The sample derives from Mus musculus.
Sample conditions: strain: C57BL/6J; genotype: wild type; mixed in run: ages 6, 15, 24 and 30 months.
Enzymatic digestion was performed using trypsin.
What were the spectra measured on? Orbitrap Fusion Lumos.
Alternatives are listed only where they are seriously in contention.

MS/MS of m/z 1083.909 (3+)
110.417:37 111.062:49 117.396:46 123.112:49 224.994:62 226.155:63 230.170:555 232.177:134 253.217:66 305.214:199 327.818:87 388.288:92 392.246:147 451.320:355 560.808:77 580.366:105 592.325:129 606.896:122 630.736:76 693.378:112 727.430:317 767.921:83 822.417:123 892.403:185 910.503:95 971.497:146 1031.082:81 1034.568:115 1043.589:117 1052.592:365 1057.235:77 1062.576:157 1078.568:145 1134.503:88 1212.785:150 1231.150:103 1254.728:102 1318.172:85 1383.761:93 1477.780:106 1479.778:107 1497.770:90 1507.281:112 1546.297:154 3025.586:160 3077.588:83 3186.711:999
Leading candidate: (tmtpro)-SAETEK(tmtpro)EM(ox)ANMK(tmtpro)EDFEK(tmtpro), probability 80% or (tmtpro)-SAETEK(tmtpro)EMANM(ox)K(tmtpro)EDFEK(tmtpro), probability 15%
Source protein: Myosin-4 (Myh4, Q5SX39) | Protein positions: 846-862 | Precursor neutral mass: 3248.705 Da
Assignments, taking the likeliest candidate:
ion	m/z
y1	451.320
y3	727.430
cleaved tag	305.214
precursor-CH4SO³⁺	1062.576
b1	392.246
y5	971.497
b3	592.325
b5	822.417
b4	693.378
y2	580.366
b6	1254.728
b7	1383.761
y7²⁺	767.921